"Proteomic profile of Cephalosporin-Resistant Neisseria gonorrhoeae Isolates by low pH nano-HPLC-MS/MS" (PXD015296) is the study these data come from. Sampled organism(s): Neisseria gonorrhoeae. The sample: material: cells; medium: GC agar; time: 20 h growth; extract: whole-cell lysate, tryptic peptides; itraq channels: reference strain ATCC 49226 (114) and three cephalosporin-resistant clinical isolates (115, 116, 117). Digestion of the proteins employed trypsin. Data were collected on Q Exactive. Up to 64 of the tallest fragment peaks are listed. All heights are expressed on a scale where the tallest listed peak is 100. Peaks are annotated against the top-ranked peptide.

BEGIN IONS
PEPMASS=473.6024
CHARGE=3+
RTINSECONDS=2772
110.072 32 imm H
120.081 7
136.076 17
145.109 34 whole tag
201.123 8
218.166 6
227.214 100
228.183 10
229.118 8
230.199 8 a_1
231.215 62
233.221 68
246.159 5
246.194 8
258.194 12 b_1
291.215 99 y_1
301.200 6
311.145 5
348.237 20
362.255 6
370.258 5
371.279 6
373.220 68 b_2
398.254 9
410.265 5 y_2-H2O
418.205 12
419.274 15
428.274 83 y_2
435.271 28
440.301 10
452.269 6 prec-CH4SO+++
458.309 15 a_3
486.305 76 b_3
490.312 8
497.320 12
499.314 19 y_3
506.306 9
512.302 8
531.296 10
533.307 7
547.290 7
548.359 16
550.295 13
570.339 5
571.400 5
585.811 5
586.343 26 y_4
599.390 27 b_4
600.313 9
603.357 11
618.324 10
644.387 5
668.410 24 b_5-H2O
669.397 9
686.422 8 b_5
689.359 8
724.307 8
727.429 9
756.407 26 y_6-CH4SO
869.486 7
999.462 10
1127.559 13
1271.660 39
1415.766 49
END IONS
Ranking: {"[iTRAQ4plex]-IDLLSM[Oxidation]SAHK[iTRAQ4plex]": "near certain, 99%"}
Formula: C56[13C]6H107N15[15N]2O18S
Calculated mass: 1417.7843 Da
Error: +0.8 ppm
Explained intensity: 44%
Bond coverage: 9 of 9
Organism: Neisseria gonorrhoeae